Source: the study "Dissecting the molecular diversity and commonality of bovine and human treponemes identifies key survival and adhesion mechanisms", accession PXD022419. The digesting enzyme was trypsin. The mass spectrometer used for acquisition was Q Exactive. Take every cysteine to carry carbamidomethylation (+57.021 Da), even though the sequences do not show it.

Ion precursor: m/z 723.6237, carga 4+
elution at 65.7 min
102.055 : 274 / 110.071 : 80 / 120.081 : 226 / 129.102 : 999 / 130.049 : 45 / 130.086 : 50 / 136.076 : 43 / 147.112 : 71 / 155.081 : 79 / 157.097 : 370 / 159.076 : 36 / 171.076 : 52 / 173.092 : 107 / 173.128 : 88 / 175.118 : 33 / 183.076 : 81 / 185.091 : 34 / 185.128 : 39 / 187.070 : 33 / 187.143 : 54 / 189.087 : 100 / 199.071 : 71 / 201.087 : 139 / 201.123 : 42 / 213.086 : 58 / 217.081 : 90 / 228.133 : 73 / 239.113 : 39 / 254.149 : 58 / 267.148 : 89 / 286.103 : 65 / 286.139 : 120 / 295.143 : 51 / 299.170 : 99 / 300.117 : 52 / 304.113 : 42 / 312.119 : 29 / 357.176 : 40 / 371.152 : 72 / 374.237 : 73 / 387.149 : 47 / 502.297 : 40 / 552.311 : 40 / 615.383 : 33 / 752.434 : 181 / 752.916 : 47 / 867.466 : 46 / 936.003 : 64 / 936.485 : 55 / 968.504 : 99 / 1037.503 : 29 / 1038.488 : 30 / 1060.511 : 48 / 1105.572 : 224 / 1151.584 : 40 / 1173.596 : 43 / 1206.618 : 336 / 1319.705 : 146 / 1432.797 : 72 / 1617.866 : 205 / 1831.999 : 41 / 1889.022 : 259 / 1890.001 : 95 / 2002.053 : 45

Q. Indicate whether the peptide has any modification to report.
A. No, none to report.

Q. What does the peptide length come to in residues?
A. Length: 27 residues.

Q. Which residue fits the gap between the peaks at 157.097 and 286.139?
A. The spacing comes out at 129.042. That corresponds to glutamate (E), residue mass 129.043.

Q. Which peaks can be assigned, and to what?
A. 129.10: a2, 157.10: b2, 1206.62: y10, 102.06: imm E, 1889.02: y17, 1105.57: y9, 1617.87: y14, 752.43: y6, 1319.71: y11, 201.09: int. EA, 286.14: b3, 173.09: int. EA-28, 189.09: int. TS, 968.50: y8, 299.17: int. LNA, 217.08: int. SE, 173.13: int. SI-28, 183.08: int. EA-18, 110.07: imm H, 374.24: y3, 228.13: int. LN, 1432.80: y12, 147.11: y1, 199.07: int. SE-18, 286.10: int. SES-18, 936.00: y17-18^2, 171.08: int. TS-18, 130.09: y1-17, 867.47: y7, 304.11: int. SES, 201.12: int. SI, 1832.00: y16, 502.30: y4, 357.18: b4, 185.13: int. AL, 239.11: int. TH, 159.08: int. GT, 615.38: y5

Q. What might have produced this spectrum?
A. GVEAETSESIGTLNALITHTDHLQNIK (0.99)

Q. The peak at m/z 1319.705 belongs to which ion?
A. m/z 1319.705 = y11; the last 11 residues (ITHTDHLQNIK), charge 1+.